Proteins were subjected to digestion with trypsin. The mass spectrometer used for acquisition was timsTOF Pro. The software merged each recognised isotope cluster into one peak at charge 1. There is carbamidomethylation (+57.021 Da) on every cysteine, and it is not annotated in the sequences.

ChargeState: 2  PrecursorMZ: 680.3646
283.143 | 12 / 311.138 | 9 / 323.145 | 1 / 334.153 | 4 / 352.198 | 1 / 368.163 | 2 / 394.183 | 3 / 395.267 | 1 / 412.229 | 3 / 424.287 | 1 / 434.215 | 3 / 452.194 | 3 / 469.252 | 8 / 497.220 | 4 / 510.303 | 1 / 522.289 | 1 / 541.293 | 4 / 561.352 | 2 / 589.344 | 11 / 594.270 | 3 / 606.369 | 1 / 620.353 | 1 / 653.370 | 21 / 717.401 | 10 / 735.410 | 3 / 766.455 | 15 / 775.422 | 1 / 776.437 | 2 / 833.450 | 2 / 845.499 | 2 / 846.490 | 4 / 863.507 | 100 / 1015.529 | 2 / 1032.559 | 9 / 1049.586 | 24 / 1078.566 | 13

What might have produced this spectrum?
* YFWPLLAGHQK	firm

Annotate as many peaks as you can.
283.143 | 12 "a2" / 311.138 | 9 "b2" / 323.145 | 1 "internal-GHQ" / 334.153 | 4 "internal-FW" / 352.198 | 1 "n/a" / 368.163 | 2 "n/a" / 394.183 | 3 "internal-AGHQ" / 395.267 | 1 "internal-PLLA" / 412.229 | 3 "y3" / 424.287 | 1 "n/a" / 434.215 | 3 "n/a" / 452.194 | 3 "n/a" / 469.252 | 8 "y4" / 497.220 | 4 "b3" / 510.303 | 1 "internal-WPLL" / 522.289 | 1 "n/a" / 541.293 | 4 "n/a" / 561.352 | 2 "n/a" / 589.344 | 11 "internal-PLLAGH" / 594.270 | 3 "b4" / 606.369 | 1 "n/a" / 620.353 | 1 "n/a" / 653.370 | 21 "y6" / 717.401 | 10 "n/a" / 735.410 | 3 "n/a" / 766.455 | 15 "y7" / 775.422 | 1 "n/a" / 776.437 | 2 "n/a" / 833.450 | 2 "n/a" / 845.499 | 2 "n/a" / 846.490 | 4 "n/a" / 863.507 | 100 "y8" / 1015.529 | 2 "n/a" / 1032.559 | 9 "y9-NH3" / 1049.586 | 24 "y9" / 1078.566 | 13 "n/a"

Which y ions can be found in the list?
y3, y4, y6, y7, y8 and y9.

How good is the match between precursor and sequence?
Compared with the calculated m/z (680.3640), the error amounts to +0.8 ppm.

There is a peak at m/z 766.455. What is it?
That peak, m/z 766.455, is y7: the last 7 residues (LLAGHQK), charge 1+.

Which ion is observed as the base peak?
At m/z 863.507: y8, corresponding to the last 8 residues (PLLAGHQK), charge 1+.